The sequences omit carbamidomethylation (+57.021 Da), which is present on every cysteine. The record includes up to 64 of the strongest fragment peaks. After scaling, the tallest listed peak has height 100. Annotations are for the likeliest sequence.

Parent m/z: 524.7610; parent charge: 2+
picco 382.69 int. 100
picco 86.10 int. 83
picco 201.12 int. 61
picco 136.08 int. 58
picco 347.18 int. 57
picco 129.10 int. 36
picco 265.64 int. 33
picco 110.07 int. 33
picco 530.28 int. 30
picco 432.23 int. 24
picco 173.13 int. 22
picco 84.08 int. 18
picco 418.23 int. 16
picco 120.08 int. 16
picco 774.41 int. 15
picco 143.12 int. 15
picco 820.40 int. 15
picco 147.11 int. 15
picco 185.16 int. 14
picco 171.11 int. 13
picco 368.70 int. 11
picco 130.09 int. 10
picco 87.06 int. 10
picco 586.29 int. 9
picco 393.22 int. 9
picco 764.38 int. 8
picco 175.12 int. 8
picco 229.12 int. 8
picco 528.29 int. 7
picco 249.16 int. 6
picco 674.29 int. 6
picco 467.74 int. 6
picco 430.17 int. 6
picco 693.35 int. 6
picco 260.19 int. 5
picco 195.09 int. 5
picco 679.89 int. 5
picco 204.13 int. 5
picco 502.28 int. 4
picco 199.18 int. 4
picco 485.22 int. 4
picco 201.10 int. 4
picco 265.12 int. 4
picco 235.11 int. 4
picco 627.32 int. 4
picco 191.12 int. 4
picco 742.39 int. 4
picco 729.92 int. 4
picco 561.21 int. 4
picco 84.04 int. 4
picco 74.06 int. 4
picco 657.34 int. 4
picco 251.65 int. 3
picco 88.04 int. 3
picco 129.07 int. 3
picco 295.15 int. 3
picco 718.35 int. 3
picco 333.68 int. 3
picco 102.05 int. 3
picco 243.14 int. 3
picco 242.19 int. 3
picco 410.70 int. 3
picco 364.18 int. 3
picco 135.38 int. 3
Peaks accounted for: 84.04 -> Imm-E-H2O, 84.08 -> Imm-K-NH3, 86.10 -> Imm-L/I, 88.04 -> a1, 102.05 -> Imm-E, 110.07 -> Imm-H, 129.10 -> y1-H2O, 130.09 -> y1-NH3, 136.08 -> Imm-Y, 147.11 -> y1, 201.12 -> a2, 229.12 -> b2, 242.19 -> y2-H2O, 260.19 -> y2, 364.18 -> a3, 410.70 -> y6^2+, 430.17 -> YEH internal, 528.29 -> y4, 561.21 -> YEHM internal, 657.34 -> y5, 820.40 -> y6
ID: DIYEHMIK
Certainty: near certain, 99%
Share of listed intensity explained: 42%; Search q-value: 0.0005; Taxon: Bacillus atrophaeus; Precursor neutral mass: 1047.507 Da; Order not shown by the fragments: D1-I2, H5-M6

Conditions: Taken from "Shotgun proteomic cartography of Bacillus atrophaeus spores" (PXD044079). Sample origin: Bacillus atrophaeus ATCC 9372. Conditions of this sample: strain: ATCC 9372; material: spores; extract: SDS-PAGE single band, trypsin digest. Digestion: trypsin. The instrument was Q Exactive HF.